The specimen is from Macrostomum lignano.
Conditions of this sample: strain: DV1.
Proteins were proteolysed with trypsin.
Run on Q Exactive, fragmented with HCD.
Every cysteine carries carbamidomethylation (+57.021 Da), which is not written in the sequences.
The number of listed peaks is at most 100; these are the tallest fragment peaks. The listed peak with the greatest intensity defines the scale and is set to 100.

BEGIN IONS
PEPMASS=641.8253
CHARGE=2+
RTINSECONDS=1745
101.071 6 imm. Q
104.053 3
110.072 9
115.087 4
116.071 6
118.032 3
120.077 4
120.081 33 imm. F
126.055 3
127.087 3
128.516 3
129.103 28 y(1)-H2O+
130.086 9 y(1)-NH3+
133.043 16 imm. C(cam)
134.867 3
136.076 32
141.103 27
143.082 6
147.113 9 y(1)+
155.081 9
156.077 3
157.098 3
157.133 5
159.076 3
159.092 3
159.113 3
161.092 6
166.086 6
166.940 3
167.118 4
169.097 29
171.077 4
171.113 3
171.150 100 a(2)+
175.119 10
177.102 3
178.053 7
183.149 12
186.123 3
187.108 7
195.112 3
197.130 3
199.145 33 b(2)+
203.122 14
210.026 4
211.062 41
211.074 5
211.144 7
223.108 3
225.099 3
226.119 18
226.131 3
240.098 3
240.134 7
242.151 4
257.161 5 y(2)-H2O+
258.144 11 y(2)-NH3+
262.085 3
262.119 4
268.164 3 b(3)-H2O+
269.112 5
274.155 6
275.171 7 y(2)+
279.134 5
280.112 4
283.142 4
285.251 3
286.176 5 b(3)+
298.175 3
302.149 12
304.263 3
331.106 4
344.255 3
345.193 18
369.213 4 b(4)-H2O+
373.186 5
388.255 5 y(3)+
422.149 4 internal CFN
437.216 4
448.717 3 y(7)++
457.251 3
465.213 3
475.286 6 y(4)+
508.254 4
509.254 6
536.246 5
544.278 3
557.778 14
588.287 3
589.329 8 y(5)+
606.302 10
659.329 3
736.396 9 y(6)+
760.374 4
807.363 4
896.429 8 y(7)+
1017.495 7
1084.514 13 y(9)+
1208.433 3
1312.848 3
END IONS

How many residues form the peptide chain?
The peptide is 11 residues long.

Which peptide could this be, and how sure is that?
{"VVSTCFNSLQK": "very high, 99%"}

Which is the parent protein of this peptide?
VWFA domain-containing protein (A0A1I8GR33), residues 521 to 531 (shared; other genes: 7).